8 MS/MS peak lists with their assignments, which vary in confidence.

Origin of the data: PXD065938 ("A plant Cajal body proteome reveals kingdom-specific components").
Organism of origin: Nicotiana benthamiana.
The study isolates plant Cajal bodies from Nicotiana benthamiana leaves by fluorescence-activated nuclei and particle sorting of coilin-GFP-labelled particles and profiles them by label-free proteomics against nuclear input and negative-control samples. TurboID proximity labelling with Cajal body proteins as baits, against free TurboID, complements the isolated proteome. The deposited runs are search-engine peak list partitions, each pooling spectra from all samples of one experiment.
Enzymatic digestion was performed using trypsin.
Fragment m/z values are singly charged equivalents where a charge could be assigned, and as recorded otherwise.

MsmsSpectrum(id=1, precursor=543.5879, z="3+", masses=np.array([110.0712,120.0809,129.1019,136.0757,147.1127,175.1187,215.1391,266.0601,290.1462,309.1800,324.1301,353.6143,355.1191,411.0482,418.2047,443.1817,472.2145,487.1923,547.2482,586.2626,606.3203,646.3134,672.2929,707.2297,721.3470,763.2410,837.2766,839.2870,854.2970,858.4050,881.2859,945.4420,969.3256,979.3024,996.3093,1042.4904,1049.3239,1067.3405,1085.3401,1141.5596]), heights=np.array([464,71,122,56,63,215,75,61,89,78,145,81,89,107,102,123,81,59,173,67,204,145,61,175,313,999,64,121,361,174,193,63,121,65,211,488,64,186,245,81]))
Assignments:
y1 +R	175.12
y6	606.32
y7 +D	721.35
y8 +H	858.41
y9 +S	945.44
y10 +P	1042.49
y11 +V	1141.56
b3 +DAH	324.13
b4 +Y	487.19
b5 +V	586.26
H immonium	110.07
Y immonium	136.08
Best hit: DAHYVPSHDSSLSGR picked at isotope +1 (99%)
Share of listed intensity explained: 35%
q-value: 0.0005

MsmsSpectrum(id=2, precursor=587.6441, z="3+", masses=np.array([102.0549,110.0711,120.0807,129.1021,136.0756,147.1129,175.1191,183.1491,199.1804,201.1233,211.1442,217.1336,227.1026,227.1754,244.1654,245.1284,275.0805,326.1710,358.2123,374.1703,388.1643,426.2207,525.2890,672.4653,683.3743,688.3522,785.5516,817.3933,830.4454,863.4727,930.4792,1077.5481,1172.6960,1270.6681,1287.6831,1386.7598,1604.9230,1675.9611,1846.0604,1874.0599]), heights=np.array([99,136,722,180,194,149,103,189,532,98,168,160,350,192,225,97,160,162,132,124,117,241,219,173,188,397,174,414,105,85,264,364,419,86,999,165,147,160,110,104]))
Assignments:
y1 +R	175.12
y3 +HN	426.22
y4 +V	525.29
y5 +Y	688.35
y6 +E	817.39
y7 +L	930.48
y8 +F	1077.55
y10 +PL	1287.68
y11 +V	1386.76
b2 +FP	245.13
b3 +E	374.17
b6 +VPL	683.37
b7 +F	830.45
y10-17	1270.67
a2	217.13
internal-PL-28	183.15
internal-PL	211.14
internal-PE	227.10
internal-PEV	326.17
internal-PLF	358.21
E immonium	102.05
H immonium	110.07
F immonium	120.08
Y immonium	136.08
Best hit: FPEVPLFLEYVHNR picked at isotope +1 (99%)
Share of listed intensity explained: 67%
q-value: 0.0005

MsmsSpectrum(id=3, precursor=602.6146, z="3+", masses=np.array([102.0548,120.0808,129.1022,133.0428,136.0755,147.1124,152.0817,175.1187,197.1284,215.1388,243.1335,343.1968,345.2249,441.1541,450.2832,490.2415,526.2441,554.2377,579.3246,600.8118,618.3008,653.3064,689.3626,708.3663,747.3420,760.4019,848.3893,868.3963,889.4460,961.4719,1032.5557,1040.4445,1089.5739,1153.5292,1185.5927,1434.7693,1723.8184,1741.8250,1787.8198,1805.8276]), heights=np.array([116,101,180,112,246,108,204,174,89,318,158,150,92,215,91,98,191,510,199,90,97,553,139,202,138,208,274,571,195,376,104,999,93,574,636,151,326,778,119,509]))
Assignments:
y1 +K	147.11
y3 +FR	450.28
y4 +E	579.32
y5 +E	708.37
y6 +C[Carbamidomethyl]	868.40
y8 +GD	1040.44
y9 +L	1153.53
b3 +[Acetyl]-HM[Oxidation]N	441.15
b4 +L	554.24
b5 +V	653.31
y1-18	129.10
b4-64	490.24
a1	152.08
a4	526.24
parent	1805.83
E immonium	102.05
F immonium	120.08
C(cam) immonium	133.04
Best hit: [Acetyl]-HM[Oxidation]NLVLGDC[Carbamidomethyl]EEFRK (85%)
Precursor error: -0.9 ppm
Share of listed intensity explained: 53%
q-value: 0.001

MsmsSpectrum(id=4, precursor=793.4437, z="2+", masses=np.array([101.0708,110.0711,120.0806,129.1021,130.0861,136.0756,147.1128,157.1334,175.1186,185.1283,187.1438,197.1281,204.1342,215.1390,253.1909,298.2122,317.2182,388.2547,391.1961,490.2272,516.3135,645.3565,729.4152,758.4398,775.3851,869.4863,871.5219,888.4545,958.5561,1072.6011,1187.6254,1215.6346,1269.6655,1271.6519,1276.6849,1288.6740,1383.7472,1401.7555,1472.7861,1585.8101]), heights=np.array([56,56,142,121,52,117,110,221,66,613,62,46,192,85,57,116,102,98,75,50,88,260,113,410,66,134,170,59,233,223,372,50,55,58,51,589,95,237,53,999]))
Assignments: -
Best hit: no confident match

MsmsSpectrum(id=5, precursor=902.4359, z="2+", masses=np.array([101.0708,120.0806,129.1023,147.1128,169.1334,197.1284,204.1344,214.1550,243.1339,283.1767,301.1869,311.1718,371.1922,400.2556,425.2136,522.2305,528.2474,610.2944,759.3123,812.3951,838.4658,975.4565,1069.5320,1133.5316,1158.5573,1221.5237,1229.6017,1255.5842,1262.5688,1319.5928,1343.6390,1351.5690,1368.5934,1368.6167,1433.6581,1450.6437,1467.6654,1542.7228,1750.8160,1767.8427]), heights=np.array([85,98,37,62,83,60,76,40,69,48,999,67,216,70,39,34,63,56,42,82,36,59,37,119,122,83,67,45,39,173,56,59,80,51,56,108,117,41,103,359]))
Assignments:
y1 +K	147.11
y4 +YM[Oxidation]A	528.25
y7 +GQV	812.40
y8 +Y	975.46
y10 +GT	1133.53
y11 +E	1262.57
y12 +G	1319.59
b2 +LE	243.13
b3 +Q	371.19
y1-18	129.10
y3-64	301.19
y5-17	610.29
y10-64	1069.53
y14-18	1542.72
Q immonium	101.07
Best hit: LEQIGEGTYGQVYM[Oxidation]AK picked at isotope +1 (99%)
Share of listed intensity explained: 52%
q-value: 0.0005

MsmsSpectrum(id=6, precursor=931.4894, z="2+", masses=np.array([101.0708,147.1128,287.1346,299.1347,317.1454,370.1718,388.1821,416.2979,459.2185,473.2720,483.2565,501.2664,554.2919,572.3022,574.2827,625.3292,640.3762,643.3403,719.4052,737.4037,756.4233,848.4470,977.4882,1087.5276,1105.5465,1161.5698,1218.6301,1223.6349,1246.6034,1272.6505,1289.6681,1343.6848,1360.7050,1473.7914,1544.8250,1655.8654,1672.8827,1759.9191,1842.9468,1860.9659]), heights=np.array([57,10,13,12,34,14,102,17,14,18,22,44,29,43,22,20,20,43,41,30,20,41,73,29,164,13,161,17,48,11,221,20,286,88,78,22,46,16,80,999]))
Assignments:
y1 +K	147.11
y3 +LR	416.30
y6 +SSE	719.41
y7 +E	848.45
y8 +E	977.49
y9 +Q	1105.55
y10 +L	1218.63
y11 +A	1289.67
y12 +A	1360.71
y13 +L	1473.79
y13^2	737.40
y14 +A	1544.83
y15 +Q	1672.88
y16 +S	1759.92
b3 +TSQ	317.15
b4 +A	388.18
b5 +L	501.27
b6 +A	572.30
b7 +A	643.34
b8 +L	756.42
y9-18	1087.53
y11-17	1272.65
y12-17	1343.68
y15-17	1655.87
b3-18	299.13
b4-18	370.17
b5-18	483.26
b6-18	554.29
b7-18	625.33
a5	473.27
parent	1860.97
internal-SQA	287.13
Q immonium	101.07
Best hit: TSQALAALQEESSELRK picked at isotope +1 (99%)
Share of listed intensity explained: 93%
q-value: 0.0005

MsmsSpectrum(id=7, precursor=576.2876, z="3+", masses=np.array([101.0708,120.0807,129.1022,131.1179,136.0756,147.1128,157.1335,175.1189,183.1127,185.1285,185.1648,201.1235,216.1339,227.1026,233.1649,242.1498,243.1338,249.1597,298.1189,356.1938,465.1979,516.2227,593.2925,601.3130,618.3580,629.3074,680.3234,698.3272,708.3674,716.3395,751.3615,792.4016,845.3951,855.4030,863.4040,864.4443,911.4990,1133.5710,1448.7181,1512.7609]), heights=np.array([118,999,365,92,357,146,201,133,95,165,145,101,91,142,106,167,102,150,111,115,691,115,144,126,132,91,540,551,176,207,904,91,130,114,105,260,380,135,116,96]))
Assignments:
y4	465.20
y5 +K	593.29
y6 +S	680.32
y7 +A	751.36
y8 +I	864.44
b3 +QVQ	356.19
b4 +C[Carbamidomethyl]	516.22
b5 +I	629.31
b6 +S	716.34
b7 +F	863.40
b6-18	698.33
b7-18	845.40
a1	101.07
a5	601.31
internal-IA-28	157.13
internal-IS-18	183.11
internal-IA	185.13
internal-IS	201.12
internal-SK	216.13
internal-PE	227.10
F immonium	120.08
Y immonium	136.08
Best hit: QVQC[Carbamidomethyl]ISFIASKPEGY (75%)

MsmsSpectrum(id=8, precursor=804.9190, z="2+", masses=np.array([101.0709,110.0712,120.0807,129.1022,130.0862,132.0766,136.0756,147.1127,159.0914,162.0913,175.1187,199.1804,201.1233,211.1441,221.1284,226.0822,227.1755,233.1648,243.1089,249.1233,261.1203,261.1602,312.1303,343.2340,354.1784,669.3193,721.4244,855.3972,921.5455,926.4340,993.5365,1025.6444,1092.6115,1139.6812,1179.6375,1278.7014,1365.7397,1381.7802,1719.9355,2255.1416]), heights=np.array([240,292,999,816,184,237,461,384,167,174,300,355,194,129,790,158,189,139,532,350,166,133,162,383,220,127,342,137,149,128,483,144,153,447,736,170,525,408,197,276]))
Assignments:
y1 +R	175.12
y9	993.54
y10 +V	1092.61
y11 +S	1179.64
y12 +V	1278.70
y13 +S	1365.74
b2 +NQ	243.11
b2-17	226.08
b3-18	312.13
Q immonium	101.07
F immonium	120.08
Best hit: NQSVSVSEAIAIFSR picked at isotope +1 (90%)
Share of listed intensity explained: 35%
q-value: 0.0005